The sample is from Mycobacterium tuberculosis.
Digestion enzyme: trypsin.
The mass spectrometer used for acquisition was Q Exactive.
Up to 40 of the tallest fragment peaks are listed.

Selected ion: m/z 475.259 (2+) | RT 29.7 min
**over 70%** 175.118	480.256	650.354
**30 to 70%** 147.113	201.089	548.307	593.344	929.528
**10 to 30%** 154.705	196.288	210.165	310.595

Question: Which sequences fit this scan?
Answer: EAVGIAAYR
Probability: 0.99

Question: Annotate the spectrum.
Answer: y(6) 650.35; y(1) 175.12; y(4) 480.26; b(2) 201.09; y(5) 593.34

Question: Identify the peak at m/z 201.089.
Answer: m/z 201.089 is assigned as b(2), that is, the first 2 residues (EA), charge 1+.

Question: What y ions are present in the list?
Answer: y1, y4, y5 and y6.

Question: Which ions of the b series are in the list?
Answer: b2.